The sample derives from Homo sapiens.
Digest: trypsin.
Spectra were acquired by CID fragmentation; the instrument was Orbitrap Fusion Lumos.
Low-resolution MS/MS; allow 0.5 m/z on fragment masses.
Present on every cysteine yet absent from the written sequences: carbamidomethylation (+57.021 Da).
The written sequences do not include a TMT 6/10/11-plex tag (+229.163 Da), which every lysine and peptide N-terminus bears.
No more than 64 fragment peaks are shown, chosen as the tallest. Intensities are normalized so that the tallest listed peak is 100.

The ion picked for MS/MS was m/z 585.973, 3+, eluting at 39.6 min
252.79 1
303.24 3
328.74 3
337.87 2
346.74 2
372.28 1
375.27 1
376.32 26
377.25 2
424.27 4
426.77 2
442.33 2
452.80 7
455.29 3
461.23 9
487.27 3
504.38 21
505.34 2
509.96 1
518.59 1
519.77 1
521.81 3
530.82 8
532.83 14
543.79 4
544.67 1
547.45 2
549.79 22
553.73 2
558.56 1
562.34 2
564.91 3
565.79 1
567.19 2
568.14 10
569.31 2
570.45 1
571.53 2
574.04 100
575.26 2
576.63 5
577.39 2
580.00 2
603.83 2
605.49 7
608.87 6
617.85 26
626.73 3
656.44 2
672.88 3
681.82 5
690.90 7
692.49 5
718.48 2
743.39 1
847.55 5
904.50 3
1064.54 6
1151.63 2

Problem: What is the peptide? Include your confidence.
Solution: IVM(+15.99)EEGCSTQK
Estimated probability: 99%
Other candidates: none found

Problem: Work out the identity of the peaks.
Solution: 303.24 = y3++ | 346.74 = y4++ | 376.32 = y1 | 377.25 = y1 iso1 | 426.77 = y5++ | 452.80 = b6++ | 455.29 = y6++ | 487.27 = y2-NH3 | 504.38 = y2 | 505.34 = y2 iso1 | 532.83 = b7++ | 605.49 = y3 | 617.85 = b9-H2O++ | 626.73 = b9++ | 681.82 = b10-H2O++ | 690.90 = b10++ | 692.49 = y4 | 718.48 = b4 | 847.55 = b5 | 904.50 = b6 | 1064.54 = b7

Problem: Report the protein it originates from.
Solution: DNA-directed RNA polymerase I subunit RPA2 (POLR1B, Q9H9Y6), residues 288 to 298.

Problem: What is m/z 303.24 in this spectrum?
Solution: The ion y3++ accounts for m/z 303.24: the last 3 residues (TQK), charge 2+.

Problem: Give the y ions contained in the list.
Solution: y1, y2, y3, y4, y5 and y6.

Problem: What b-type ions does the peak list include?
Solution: b4, b5, b6, b7, b9 and b10.